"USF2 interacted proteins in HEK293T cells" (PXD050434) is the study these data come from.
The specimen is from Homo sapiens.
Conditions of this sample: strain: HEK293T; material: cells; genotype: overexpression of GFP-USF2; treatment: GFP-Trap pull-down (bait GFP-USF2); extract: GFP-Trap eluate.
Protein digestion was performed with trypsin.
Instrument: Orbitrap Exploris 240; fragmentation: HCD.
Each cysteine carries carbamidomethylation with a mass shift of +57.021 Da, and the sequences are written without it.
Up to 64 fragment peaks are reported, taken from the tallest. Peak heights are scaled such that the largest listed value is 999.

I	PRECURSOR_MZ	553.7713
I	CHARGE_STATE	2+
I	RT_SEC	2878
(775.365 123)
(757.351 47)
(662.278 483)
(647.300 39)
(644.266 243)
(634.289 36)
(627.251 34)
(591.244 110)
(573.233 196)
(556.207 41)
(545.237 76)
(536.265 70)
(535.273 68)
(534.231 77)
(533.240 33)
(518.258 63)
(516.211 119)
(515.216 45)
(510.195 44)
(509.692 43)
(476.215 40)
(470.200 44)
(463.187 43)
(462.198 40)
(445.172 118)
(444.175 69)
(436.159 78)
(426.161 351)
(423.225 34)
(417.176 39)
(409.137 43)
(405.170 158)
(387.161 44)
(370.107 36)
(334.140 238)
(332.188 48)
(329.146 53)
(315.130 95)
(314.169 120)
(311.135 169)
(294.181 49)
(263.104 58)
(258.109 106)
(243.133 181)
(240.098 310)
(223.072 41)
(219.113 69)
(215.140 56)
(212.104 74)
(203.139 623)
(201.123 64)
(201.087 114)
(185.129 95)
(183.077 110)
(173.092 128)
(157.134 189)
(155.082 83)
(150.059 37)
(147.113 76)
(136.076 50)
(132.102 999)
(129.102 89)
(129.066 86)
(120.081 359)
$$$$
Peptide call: EQADFALEAL
Reliability: tentative
Lower-ranked matches: EQADFAIEAL - tentative
Mass alone cannot separate the I and L versions.
Fragment assignments, taking the likeliest candidate: y1 (132.10); y2 (203.14); b6 (662.28); Imm-F (120.08); b4-H2O (426.16); b2-H2O (240.10); b6-H2O (644.27); internal-ADF (334.14); b5-H2O (573.23); internal-LE (243.13); b3-H2O (311.14); internal-EA-CO (173.09); b7 (775.37); y3-H2O (314.17); internal-EA (201.09); b5 (591.24); internal-EA-H2O (183.08); b2 (258.11); y2-H2O (185.13); internal-QAD (315.13); internal-FA (219.11); b4 (444.18); internal-DF (263.10); internal-LE-CO (215.14); b3 (329.15); b7-H2O (757.35); internal-QADF (462.20)